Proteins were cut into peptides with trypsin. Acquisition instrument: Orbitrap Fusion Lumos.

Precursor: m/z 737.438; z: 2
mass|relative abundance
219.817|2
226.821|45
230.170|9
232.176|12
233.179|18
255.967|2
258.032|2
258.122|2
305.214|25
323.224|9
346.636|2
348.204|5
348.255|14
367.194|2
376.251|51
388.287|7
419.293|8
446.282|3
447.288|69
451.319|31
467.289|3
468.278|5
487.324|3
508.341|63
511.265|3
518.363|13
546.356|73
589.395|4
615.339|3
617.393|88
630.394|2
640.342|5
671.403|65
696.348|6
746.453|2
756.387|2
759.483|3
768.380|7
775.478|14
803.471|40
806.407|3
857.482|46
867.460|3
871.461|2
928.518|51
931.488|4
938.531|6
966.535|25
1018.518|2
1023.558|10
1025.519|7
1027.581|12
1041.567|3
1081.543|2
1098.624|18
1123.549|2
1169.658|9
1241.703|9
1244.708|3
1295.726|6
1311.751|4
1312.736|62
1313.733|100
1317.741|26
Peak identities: b4 = 617.393, b3 = 546.356, b2 = 447.288, y3 = 671.403, y2 = 508.341, b1 = 376.251, y5 = 928.518, y4 = 857.482, b5 = 803.471, y1 = 451.319, cleaved tag = 305.214, b6 = 966.535, y7 = 1098.624, a5 = 775.478, a1 = 348.255, a3 = 518.363, y6 = 1027.581, b7 = 1023.558, a2 = 419.293, a4 = 589.395, int AW = 258.122
Top hit: (+304.21)-AAVAWYGK(+304.21)
Estimated confidence: confident
Could also be: -
PTMs: a TMTpro tag on the N-terminus and a TMTpro tag on K8
Calculated mass: 1472.8637 Da
Intensity explained: 63%
Backbone bonds with an ion: 7 of 7
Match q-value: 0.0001
Order not shown by the fragments: none